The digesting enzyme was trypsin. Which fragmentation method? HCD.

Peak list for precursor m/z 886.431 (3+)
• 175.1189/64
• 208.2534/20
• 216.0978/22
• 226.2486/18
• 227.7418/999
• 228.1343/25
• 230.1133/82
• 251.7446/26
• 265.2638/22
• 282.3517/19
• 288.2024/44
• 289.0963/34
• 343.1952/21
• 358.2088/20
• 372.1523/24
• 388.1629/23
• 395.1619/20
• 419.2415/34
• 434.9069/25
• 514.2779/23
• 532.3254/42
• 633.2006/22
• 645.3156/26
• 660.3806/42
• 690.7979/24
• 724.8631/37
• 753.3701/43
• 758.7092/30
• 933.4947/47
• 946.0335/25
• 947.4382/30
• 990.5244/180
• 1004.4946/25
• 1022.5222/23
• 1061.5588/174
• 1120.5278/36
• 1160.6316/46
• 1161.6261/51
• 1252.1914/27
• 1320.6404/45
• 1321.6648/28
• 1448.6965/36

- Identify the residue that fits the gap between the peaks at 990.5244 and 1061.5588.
  The separation is 71.0344, consistent with alanine (A) at residue mass 71.0371.

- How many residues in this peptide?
  The peptide is 23 residues long.

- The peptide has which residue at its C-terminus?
  Arginine, symbol R.

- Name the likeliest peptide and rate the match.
  TQLSSQSSQYVQC[+57.0215]VAGC[+57.0215]LQLMLR (very high, 99%)

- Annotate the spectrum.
  y1	175.1189
y2	288.2024
y3	419.2415
y4	532.3254
y5	660.3806
y7	933.4947
y8	990.5244
y9	1061.5588
y10	1160.6316
y11	1320.6404
y12	1448.6965
y12++	724.8631
b2	230.1133
b3	343.1952
b6	645.3156
b9	947.4382
internal VAG	228.1343
internal AGC[+57.0215]	289.0963
internal VQC[+57.0215]	388.1629
y10 isotope	1161.6261

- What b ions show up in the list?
  b2, b3, b6 and b9.

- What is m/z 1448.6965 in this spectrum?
  m/z 1448.6965 is labelled y12, which refers to the last 12 residues (QCVAGCLQLMLR), charge 1+.

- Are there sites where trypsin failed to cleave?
  There are none.

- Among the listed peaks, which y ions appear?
  y1, y2, y3, y4, y5, y7, y8, y9, y10, y11 and y12.